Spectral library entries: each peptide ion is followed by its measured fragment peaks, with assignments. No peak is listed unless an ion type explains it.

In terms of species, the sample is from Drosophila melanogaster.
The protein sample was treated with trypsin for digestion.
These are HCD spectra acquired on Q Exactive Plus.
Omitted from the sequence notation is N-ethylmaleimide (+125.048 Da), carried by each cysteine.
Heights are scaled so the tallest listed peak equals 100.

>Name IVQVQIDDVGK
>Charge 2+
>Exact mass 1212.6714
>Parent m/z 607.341
#ProductMz, Abund, Ion
1100.594, 4, y10
1001.527, 28, y9
984.503, 14, y9-NH3
983.518, 4, y9-H2O
873.468, 35, y8
774.400, 25, y7
757.375, 14, y7-NH3
756.387, 4, y7-H2O
533.257, 17, y5
501.266, 5, y9 2+
492.262, 25, y9-H2O 2+
418.230, 6, y4
341.219, 36, b3
303.203, 9, y3
228.135, 18, internal VQ
213.160, 27, b2
204.134, 9, y2
200.139, 7, internal VQ-CO
185.165, 58, a2
147.113, 11, y1
130.086, 7, y1-NH3
129.102, 21, y1-H2O
101.071, 29, imm(Q)
86.097, 100, imm(L/I)
84.081, 43, imm(K-NH3)
84.045, 17, imm(Q-NH3)
ID confidence: confident, 99%

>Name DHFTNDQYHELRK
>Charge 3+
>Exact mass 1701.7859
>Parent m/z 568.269
#ProductMz, Abund, Ion
858.336, 10, b7
845.465, 10, y6
730.280, 10, b6
725.857, 63, y11 2+
717.353, 13, y11-NH3 2+
682.401, 29, y5
652.321, 34, y10 2+
601.801, 11, y9 2+
562.265, 38, prec-H2O 3+
545.341, 19, y4
529.927, 17, y12 3+
478.751, 20, y7-NH3 2+
416.299, 12, y3
400.160, 13, b3
253.093, 100, b2
249.123, 9, internal FT
235.083, 9, b2-H2O
225.098, 20, a2
147.113, 17, y1
136.076, 23, imm(Y)
130.087, 7, y1-NH3
129.102, 48, y1-H2O
ID confidence: confident, 99%